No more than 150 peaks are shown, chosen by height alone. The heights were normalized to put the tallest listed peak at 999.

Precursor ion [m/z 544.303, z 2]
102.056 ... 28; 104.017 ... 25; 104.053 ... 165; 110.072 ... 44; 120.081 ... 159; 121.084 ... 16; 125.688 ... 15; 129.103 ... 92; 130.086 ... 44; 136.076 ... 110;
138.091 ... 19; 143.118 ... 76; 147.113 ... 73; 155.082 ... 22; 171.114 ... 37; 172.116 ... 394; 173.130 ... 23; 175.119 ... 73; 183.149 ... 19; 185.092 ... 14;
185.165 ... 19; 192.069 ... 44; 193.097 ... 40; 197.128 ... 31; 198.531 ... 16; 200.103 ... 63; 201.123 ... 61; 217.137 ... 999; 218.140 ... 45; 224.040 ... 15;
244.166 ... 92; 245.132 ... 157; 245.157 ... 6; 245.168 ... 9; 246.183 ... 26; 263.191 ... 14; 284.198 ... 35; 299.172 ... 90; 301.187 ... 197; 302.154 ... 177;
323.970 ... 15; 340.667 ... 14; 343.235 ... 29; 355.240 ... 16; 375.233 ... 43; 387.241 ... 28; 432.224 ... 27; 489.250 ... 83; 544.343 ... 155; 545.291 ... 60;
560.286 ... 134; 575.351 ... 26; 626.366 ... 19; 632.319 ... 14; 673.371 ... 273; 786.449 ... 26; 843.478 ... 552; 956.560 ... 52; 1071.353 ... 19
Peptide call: MIGILAGMGPK
Posterior probability: 0.99
Other candidates: none in contention
PTMs: none | Molecular formula: C48H86N12O12S2 | Backbone bonds with an ion: 10 of 10 | From protein: Broad specificity amino-acid racemase RacX (racX, P32960) | Residues: 1-11 | Neutral mass: 1086.591 Da
Fragment annotation: [(147.113, "y1"), (244.166, "y2"), (301.187, "y3"), (432.224, "y4"), (489.250, "y5"), (560.286, "y6"), (673.371, "y7"), (786.449, "y8"), (843.478, "y9"), (956.560, "y10"), (245.132, "b2"), (302.154, "b3"), (129.103, "y1-H2O"), (130.086, "y1-NH3"), (217.137, "a2"), (143.118, "int IG-CO"), (155.082, "int GP"), (171.114, "int IG"), (284.198, "int IGI"), (104.053, "Imm-M"), (218.140, "a2 M+1"), (245.168, "y2 M+1")]

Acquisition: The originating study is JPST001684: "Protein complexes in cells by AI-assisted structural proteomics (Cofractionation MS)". The biological material was derived from Bacillus subtilis subsp. subtilis str. 168. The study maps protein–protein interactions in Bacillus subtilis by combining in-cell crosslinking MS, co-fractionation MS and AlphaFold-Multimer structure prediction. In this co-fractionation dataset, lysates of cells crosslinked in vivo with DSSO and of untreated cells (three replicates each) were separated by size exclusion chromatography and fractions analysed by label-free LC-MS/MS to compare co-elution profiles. Experimental condition: strain: 168. Digestion was done with trypsin. MS instrument: Q Exactive.